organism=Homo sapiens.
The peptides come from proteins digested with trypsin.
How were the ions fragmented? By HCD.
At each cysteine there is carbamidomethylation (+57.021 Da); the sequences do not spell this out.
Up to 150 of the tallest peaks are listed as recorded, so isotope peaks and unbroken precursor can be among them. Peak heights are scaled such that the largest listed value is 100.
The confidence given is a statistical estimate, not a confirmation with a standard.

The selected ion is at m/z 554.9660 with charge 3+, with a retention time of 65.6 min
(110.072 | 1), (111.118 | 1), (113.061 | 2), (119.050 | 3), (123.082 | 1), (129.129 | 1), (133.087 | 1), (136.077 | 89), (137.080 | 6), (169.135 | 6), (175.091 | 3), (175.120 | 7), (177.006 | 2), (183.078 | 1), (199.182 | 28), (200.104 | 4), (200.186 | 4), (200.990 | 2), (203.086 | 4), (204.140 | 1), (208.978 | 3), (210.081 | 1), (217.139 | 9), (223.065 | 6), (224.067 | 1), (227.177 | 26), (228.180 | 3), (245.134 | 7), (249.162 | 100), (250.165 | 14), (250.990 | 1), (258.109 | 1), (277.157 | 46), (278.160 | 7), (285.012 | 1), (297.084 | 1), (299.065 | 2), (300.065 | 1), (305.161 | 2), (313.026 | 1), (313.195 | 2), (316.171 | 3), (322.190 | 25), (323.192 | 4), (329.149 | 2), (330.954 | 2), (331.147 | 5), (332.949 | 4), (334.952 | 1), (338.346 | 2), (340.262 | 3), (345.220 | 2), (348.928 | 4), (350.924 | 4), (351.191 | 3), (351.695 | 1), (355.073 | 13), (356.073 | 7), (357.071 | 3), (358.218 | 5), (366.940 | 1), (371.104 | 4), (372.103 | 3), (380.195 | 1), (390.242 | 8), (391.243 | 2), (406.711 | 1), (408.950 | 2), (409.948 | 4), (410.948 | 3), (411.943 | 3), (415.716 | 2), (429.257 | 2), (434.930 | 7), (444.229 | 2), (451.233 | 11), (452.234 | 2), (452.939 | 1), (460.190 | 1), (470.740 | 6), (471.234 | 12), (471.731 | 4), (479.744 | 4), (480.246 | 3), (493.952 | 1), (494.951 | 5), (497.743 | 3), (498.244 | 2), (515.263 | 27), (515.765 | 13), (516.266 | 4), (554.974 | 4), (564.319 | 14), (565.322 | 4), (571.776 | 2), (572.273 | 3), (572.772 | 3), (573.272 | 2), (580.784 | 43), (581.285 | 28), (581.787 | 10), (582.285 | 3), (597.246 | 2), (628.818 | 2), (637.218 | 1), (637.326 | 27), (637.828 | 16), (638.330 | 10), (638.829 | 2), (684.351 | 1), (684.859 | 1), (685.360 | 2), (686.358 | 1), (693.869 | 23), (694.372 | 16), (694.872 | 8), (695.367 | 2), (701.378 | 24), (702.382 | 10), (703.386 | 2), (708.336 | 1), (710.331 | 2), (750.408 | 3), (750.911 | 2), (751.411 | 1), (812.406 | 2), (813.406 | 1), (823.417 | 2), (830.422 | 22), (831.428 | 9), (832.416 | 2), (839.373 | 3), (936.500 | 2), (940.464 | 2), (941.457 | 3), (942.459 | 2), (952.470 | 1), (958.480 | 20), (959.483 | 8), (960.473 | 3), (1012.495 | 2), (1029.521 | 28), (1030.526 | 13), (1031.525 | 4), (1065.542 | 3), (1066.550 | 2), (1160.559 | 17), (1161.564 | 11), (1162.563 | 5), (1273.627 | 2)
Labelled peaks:
175.120,y1
322.190,y2
451.233,y3
564.319,y4
701.378,y5
351.191,y5++
830.422,y6
415.716,y6++
958.480,y7
479.744,y7++
1029.521,y8
515.263,y8++
1160.559,y9
580.784,y9++
637.326,y10++
693.869,y11++
750.408,y12++
277.157,b2
390.242,b3
305.161,y2-NH3
684.351,y5-NH3
812.406,y6-H2O
406.711,y6-H2O++
940.464,y7-H2O
941.457,y7-NH3
470.740,y7-H2O++
471.234,y7-NH3++
1012.495,y8-NH3
571.776,y9-H2O++
572.273,y9-NH3++
628.818,y10-NH3++
685.360,y11-NH3++
249.162,a2
175.091,internal-MA-CO
199.182,internal-LL-CO
200.104,internal-AQ
203.086,internal-MA
217.139,internal-LM-CO
227.177,internal-LL
245.134,internal-LM
258.109,internal-QE
316.171,internal-LMA
329.149,internal-AQE
331.147,internal-MAQ
340.262,internal-LLL
358.218,internal-LLM
380.195,internal-EHL
429.257,internal-LLMA
444.229,internal-LMAQ
460.190,internal-MAQE
110.072,imm(H)
136.077,imm(Y)
137.080,imm(Y) iso1
200.186,internal-LL-CO iso1
228.180,internal-LL iso1
250.165,a2 iso1
278.160,b2 iso1
323.192,y2 iso1
351.695,y5++ iso1
391.243,b3 iso1
452.234,y3 iso1
471.731,y7-NH3++ iso1
480.246,y7++ iso1
515.765,y8++ iso1
516.266,y8++ iso2
565.322,y4 iso1
572.772,y9-NH3++ iso1
573.272,y9-NH3++ iso2
581.285,y9++ iso1
581.787,y9++ iso2
582.285,y9++ iso3
637.828,y10++ iso1
638.330,y10++ iso2
638.829,y10++ iso3
694.372,y11++ iso1
694.872,y11++ iso2
695.367,y11++ iso3
702.382,y5 iso1
703.386,y5 iso2
750.911,y12++ iso1
751.411,y12++ iso2
813.406,y6-H2O iso1
831.428,y6 iso1
942.459,y7-NH3 iso1
959.483,y7 iso1
1030.526,y8 iso1
1031.525,y8 iso2
1161.564,y9 iso1
1162.563,y9 iso2
Rank 1: YLLLMAQEHLEFR 99%
PTMs: none
Chemical formula: C77H119N19O20S
Error: +9.7 ppm
Backbone bonds with an ion: 12 of 12
From protein: tRNA (guanine(10)-N(2))-methyltransferase TRMT11 (TRMT11, Q7Z4G4)
Residues: 10-22
Protein's organism: Homo sapiens